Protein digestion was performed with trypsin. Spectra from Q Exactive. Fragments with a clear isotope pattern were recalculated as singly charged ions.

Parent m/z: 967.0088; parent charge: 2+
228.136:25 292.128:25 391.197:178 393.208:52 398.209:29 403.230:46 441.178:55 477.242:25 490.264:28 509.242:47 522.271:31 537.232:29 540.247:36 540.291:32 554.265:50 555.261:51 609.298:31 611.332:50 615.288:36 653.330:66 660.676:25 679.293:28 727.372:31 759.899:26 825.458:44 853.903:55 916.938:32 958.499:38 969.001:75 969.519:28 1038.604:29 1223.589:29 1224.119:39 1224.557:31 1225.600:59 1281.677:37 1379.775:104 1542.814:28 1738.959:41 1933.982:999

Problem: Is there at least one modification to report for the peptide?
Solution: The answer is no.

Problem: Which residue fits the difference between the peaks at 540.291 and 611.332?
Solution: The gap amounts to 71.041; the matching residue is alanine (A) at residue mass 71.037.

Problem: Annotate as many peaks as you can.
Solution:
| m/z | ion |
|---|---|
| 228.14 | b_2 |
| 391.20 | b_3 |
| 403.23 | y_3 |
| 441.18 | internal NYY |
| 522.27 | y_4-H2O |
| 537.23 | b_4-NH3 |
| 540.25 | internal NYYV |
| 540.29 | y_4 |
| 554.27 | b_4 |
| 611.33 | y_5 |
| 653.33 | b_5 |
| 825.46 | y_7 |
| 958.50 | prec-NH3++ |
| 1379.78 | y_13 |
| 1542.81 | y_14 |

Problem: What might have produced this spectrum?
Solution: LNYYVGGEIVTIAHLDR - almost certain, 99%